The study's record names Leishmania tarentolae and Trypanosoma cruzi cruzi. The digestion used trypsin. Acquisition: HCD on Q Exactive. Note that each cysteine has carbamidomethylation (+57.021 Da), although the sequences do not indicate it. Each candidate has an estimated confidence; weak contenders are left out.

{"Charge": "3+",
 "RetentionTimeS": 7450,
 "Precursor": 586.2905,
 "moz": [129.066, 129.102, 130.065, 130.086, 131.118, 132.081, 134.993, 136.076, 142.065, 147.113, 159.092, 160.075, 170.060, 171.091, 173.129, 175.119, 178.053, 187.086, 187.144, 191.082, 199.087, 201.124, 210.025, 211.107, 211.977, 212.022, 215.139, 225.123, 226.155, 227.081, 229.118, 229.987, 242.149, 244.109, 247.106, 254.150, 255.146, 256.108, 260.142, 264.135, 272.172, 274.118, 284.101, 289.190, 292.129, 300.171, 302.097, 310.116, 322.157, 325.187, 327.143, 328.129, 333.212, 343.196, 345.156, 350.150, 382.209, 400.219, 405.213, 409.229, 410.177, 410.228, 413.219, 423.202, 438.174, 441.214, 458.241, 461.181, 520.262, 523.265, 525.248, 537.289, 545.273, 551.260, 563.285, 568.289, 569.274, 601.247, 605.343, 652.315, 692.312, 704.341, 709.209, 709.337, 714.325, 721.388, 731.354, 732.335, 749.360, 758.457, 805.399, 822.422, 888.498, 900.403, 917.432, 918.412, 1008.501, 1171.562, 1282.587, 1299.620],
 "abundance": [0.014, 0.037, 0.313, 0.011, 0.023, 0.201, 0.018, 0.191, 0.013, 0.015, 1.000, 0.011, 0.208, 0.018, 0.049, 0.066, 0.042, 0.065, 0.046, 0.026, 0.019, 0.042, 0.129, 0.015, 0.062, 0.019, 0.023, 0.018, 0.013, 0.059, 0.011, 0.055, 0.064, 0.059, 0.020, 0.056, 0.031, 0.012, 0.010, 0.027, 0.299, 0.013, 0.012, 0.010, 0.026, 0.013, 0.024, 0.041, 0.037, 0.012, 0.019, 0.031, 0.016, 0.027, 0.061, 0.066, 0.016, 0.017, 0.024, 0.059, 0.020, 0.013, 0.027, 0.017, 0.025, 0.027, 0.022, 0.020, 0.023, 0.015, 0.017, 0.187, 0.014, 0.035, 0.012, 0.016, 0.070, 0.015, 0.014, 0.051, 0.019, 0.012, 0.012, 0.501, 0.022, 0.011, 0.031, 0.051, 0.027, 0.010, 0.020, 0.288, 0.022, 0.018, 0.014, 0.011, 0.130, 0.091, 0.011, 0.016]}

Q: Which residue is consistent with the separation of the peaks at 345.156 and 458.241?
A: Gap: 113.085 | Match: leucine or isoleucine (L/I) | Residue mass: 113.084

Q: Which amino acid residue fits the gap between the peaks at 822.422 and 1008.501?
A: The match is tryptophan (W): gap 186.079, residue mass 186.079.

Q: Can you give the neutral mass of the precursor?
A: 1755.850 Da, found by subtracting 1.00728 from the m/z and multiplying the difference by 3.

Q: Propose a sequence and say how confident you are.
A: WGTLQYWLGDQHPR (confidence 0.99)

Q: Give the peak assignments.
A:
- 136.08: Y immonium
- 159.09: W immonium
- 175.12: y1
- 187.14: internal-TL-28
- 215.14: internal-TL
- 242.15: internal-LQ
- 244.11: b2
- 255.15: y2-17
- 264.14: internal-QY-28
- 272.17: y2
- 292.13: internal-QY
- 300.17: internal-WL
- 322.16: internal-YW-28
- 325.19: internal-TLQ-18
- 327.14: b3-18
- 343.20: internal-TLQ
- 345.16: b3
- 350.15: internal-YW
- 400.22: internal-GTLQ
- 405.21: internal-LQY
- 409.23: y3
- 438.17: internal-GDQH
- 458.24: b4
- 520.26: y4-17
- 537.29: y4
- 568.29: b5-18
- 569.27: b5-17
- 652.32: y5
- 692.31: y6-17
- 709.34: y6
- 731.35: b6-18
- 732.34: b6-17
- 749.36: b6
- 805.40: y7-17
- 822.42: y7
- 917.43: b7-18
- 918.41: b7-17
- 1008.50: y8
- 1171.56: y9
- 1282.59: y10-17
- 1299.62: y10

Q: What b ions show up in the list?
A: b2, b3, b4 and b6.

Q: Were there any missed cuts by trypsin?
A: No missed cleavages.

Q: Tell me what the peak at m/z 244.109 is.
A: It is b2 at m/z 244.109: the first 2 residues (WG), charge 1+.

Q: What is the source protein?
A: Uncharacterized protein (LtaPh_2706400, A0A640KK59, Leishmania tarentolae), residues 130 to 143.